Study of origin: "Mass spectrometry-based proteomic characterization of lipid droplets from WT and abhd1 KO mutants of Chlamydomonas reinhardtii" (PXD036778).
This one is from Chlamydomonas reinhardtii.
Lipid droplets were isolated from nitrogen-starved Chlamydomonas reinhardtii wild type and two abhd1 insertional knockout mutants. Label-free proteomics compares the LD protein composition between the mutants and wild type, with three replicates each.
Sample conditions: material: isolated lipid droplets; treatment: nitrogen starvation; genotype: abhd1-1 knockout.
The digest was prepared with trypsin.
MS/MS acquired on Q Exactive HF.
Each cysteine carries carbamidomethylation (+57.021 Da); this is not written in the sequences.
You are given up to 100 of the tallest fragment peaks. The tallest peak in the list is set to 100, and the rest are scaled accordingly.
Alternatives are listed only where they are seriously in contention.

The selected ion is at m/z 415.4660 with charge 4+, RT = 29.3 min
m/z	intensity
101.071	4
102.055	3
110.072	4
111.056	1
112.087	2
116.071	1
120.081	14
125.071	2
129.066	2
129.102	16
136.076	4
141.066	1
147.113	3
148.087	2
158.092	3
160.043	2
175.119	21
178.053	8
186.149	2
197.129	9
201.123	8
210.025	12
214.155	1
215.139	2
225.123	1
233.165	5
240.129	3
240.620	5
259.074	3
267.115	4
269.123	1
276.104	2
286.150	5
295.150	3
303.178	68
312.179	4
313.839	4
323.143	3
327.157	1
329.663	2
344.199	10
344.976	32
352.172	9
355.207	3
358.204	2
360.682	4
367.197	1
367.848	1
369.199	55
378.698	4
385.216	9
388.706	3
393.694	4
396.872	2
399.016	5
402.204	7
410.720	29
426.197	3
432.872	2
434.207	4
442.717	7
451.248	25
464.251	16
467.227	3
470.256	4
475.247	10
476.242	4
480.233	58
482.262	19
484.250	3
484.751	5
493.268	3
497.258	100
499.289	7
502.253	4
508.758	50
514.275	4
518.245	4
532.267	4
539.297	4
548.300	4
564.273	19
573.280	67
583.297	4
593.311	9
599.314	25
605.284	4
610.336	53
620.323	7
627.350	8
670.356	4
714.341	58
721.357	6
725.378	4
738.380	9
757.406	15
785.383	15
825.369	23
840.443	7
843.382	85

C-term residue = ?
Arginine (R)

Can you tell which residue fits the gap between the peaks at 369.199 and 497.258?
A difference of 128.059 is observed; it matches glutamine (Q), residue mass 128.059.

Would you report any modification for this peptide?
Yes. The peptide carries the following: oxidation on M7.

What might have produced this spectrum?
- QLKEQQM[+15.9949]FIQGHR	secure

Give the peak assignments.
y1+ 175.119; y2+ 312.179; y3+ 369.199; y4+ 497.258; y5+ 610.336; y6+ 757.406; b4+ 499.289; b5+ 627.350; y1-NH3+ 158.092; y2-NH3+ 295.150; y3-NH3+ 352.172; y4-NH3+ 480.233; y4-NH3++ 240.620; y5-NH3+ 593.311; y7-CH4SO+ 840.443; b2-NH3+ 225.123; b4-NH3+ 482.262; b6-NH3+ 738.380; b7-H2O++ 442.717; b9-NH3++ 573.280; a1+ 101.071; a2+ 214.155; Imm-E 102.055; Imm-H 110.072; Imm-R-NH3 112.087; Imm-F 120.081